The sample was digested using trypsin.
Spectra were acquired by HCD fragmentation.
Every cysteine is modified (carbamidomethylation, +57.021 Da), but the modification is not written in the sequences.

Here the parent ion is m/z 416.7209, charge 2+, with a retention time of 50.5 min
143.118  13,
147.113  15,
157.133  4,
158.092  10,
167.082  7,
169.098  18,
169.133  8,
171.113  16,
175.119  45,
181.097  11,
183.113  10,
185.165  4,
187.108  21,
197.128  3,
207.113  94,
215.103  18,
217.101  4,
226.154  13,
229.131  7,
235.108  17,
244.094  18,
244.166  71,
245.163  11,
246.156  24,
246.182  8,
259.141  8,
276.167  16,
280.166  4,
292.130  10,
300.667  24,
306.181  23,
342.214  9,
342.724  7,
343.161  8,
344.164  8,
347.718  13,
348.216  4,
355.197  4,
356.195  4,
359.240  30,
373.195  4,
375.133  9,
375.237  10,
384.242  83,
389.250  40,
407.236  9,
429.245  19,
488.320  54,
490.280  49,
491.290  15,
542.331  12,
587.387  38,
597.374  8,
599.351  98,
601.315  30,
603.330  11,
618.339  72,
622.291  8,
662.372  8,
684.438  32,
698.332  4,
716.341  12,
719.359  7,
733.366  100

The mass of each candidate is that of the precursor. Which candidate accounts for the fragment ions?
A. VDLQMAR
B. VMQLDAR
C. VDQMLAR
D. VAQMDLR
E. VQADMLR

Option C. A count of matched b and y ions gives 5 for A, 3 for B, 8 for C, 3 for D and 2 for E.

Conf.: 99%
Assignments:
158.092: y(1)-NH3
175.119: y(1)
187.108: a(2)
215.103: b(2)
229.131: y(2)-NH3
246.156: y(2)
342.214: y(3)-NH3
343.161: b(3)
359.240: y(3)
375.133: DQM internal
490.280: y(4)
601.315: y(5)-NH3
618.339: y(5)
716.341: y(6)-NH3
733.366: y(6)
Probable second peptide in the scan: AYGLGQPK (2+), giving y(1) 147.113, b(2) 235.108, y(2) 244.166, b(3) 292.130, y(4) 429.245, y(5) 542.331, y(6) 599.351